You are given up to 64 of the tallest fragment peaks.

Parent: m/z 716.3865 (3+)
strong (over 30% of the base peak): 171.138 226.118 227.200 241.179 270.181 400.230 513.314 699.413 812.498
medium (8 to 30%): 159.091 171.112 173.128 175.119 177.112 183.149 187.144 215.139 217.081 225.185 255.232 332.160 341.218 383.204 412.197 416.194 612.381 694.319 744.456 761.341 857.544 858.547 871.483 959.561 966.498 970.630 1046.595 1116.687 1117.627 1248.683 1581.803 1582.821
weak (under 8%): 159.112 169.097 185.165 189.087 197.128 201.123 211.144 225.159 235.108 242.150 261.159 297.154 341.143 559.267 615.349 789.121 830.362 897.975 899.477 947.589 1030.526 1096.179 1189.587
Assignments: Imm-W at 159.091, internal AP at 169.097, b2 at 171.112, internal LS-CO at 173.128, y1 at 175.119, internal LP-CO at 183.149, internal LS at 201.123, internal LP at 211.144, internal PQ at 226.118, internal SF at 235.108, internal FL at 261.159, b3 at 270.181, internal APQ at 297.154, b4 at 341.218, y3-NH3 at 383.204, y3 at 400.230, internal PQW at 412.197, y4 at 513.314, internal PQWF at 559.267, y5 at 612.381, y6 at 699.413, internal PQWFMA at 761.341, y7 at 812.498, a8 at 871.483, b8 at 899.477, y8 at 959.561, b9 at 1030.526, y9 at 1046.595, y10 at 1117.627, y11 at 1248.683
Candidate: GIVAPQWFMASFLSVLPQR
ID confidence: 0.99
Mods: none
Elemental formula: C102H155N25O24S
Precursor mass error: -1.0 ppm
Intensity explained: 58%
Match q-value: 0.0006
From protein: Enoyl-CoA delta isomerase 1, mitochondrial (Dmel\CG4598, Q9VL68)
Taxon: Drosophila melanogaster
Order not fixed by the main ion series: G1-I2, P5-F8, P17-Q18

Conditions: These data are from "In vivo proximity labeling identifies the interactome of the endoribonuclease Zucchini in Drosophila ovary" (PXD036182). Sample source (organism): Drosophila melanogaster. Recorded for this sample: material: ovary; genotype: transgenic Zucchini-TurboID; treatment: bait: Zucchini-TurboID; extract: streptavidin-enriched biotinylated peptides. Digested with trypsin. Instrument and fragmentation method: Orbitrap Eclipse, HCD.